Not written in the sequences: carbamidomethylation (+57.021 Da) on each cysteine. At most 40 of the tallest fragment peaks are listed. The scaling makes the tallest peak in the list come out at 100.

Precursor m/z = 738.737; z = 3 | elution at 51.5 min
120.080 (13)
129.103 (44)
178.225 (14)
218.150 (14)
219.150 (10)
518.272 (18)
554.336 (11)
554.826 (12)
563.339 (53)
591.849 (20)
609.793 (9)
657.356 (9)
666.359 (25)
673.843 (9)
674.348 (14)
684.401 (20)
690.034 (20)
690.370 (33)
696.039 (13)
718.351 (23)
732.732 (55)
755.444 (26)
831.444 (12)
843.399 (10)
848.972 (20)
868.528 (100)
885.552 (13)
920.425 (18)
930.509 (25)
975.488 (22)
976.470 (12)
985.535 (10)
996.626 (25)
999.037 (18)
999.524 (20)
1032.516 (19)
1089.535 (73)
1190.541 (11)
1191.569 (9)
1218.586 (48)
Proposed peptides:
1. LTARLEALKEGGGSLAEYHAK (0.99)
Modifications: none | Elemental formula: C97H160N28O31 | Calculated monoisotopic mass: 2213.1804 Da | Share of listed intensity explained: 74% | Source protein: Apolipoprotein A-I (APOA1, P15497) | Position in protein: 197-217 | Taxon: Bos taurus
Interpreted peaks: 868.528 is b8; 1089.535 is y11; 732.732 is precursor-18^3; 563.339 is b10^2; 1218.586 is y12; 129.103 is y1-18; 755.444 is b7; 996.626 is b9; 930.509 is b18^2; 718.351 is y6; 975.488 is y9; 684.401 is b6; 591.849 is b11^2; 848.972 is b17^2; 1032.516 is y10; 518.272 is y4; 999.037 is b19^2; 218.150 is y2; 674.348 is y13^2 iso1; 554.826 is b10-17^2; 831.444 is y7; 554.336 is b10-18^2; 673.843 is y13^2; 609.793 is y12^2

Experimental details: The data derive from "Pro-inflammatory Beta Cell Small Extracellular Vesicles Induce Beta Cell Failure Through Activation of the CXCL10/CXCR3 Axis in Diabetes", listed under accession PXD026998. The sample was taken from Mus musculus. The sample: strain: MIN6; material: small extracellular vesicles from beta cells; treatment: pro-inflammatory cytokines. Digestion was done with trypsin. Data were collected with HCD fragmentation on Orbitrap Fusion Lumos.